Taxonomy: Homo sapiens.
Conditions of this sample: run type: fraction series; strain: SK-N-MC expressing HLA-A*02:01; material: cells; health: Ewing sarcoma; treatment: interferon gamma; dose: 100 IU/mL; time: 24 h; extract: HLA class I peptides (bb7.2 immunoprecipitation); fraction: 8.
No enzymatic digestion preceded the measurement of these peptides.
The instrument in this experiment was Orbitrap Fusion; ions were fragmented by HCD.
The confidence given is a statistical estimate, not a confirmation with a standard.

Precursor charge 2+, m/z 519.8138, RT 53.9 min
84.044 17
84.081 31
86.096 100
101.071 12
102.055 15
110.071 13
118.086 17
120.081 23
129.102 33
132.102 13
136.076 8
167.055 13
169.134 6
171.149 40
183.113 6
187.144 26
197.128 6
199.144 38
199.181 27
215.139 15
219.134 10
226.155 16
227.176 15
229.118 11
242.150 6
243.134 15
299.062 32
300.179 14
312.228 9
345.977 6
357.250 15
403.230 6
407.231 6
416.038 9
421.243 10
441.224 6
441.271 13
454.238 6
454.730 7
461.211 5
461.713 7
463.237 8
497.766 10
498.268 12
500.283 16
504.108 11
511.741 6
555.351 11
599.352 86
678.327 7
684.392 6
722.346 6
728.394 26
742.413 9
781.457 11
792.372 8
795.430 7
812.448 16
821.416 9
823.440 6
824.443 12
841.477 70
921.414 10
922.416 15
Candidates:
* LLQEPTPKL (99%)
Chemical formula: C48H83N11O14; Theoretical neutral mass: 1037.6121 Da; Precursor mass error: +0.9 ppm; Matched intensity: 28%; Bond coverage: 5 of 8; Taxon: Homo sapiens; Residues whose order the peaks leave open: P5-T6, P7-K8
Peak identities: immonium L/I (86.096); immonium K-NH3 (84.081); a2 (199.181); immonium E-H2O (84.044); y7 (812.448); b2 (227.176); y3 (357.250); immonium E (102.055); y4-NH3 (441.271); y1 (132.102); immonium Q (101.071); y5 (555.351); y7-NH3 (795.430); y6 (684.392)